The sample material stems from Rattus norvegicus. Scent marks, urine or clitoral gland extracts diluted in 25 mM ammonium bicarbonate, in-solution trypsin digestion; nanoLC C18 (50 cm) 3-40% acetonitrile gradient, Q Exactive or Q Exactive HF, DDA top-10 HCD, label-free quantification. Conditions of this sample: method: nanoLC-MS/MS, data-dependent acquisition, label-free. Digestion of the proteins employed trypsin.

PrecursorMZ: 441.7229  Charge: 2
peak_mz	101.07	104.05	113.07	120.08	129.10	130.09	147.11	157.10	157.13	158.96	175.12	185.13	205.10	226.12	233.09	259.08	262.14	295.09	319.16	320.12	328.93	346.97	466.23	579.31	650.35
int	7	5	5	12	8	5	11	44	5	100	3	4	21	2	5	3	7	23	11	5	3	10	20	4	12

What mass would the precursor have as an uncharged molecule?
It comes to 881.431 Da, via (m/z − 1.00728) × 2.

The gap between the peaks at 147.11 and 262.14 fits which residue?
The spacing comes out at 115.03. That corresponds to aspartate (D), residue mass 115.03.

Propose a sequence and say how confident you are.
TMAIFGDK
Match confidence: firm, 99%

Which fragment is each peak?
| m/z | ion |
|---|---|
| 205.10 | a(2) |
| 466.23 | y(4) |
| 120.08 | Imm-F |
| 650.35 | y(6) |
| 319.16 | y(3) |
| 147.11 | y(1) |
| 129.10 | y(1)-H2O |
| 262.14 | y(2) |
| 233.09 | b(2) |
| 104.05 | Imm-M |
| 130.09 | y(1)-NH3 |
| 320.12 | internal-FGD |
| 579.31 | y(5) |

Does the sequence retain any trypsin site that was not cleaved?
Count: 0.

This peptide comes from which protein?
Pro-epidermal growth factor (Egf, P07522), residues 252 to 259.